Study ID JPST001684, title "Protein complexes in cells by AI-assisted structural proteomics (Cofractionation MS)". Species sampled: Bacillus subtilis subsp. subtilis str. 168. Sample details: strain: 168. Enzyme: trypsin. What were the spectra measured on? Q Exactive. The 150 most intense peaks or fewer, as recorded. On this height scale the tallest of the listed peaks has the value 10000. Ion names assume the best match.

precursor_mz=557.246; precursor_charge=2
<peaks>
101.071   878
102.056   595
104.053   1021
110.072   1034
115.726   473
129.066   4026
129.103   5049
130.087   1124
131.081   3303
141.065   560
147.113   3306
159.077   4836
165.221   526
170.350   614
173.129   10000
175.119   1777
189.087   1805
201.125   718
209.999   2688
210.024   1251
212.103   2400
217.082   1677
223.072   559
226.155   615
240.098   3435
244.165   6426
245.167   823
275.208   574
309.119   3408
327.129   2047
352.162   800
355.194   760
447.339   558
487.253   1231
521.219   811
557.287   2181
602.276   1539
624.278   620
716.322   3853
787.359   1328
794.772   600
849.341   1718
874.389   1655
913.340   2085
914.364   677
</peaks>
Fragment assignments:
147.113	y1 +K
244.165	y2 +P
487.253	y4 +NE
602.276	y5 +D
716.322	y6 +N
787.359	y7 +A
874.389	y8 +S
240.098	b2 +(pyro)-QQ
327.129	b3 +S
129.103	y1-H2O
130.087	y1-NH3
226.155	y2-H2O
355.194	y3-H2O
223.072	b2-NH3
309.119	b3-H2O
212.103	a2
101.071	Imm-Q
102.056	Imm-E
245.167	y2 M+1
Leading candidate: (pyro)-QQSANDNEPK
Reliability: 99%
Molecular formula: C44H68N14O20; Matched intensity: 47%; Backbone bonds with an ion: 7 of 9; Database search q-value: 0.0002; Species: Bacillus subtilis; Measured neutral mass: 1112.477 Da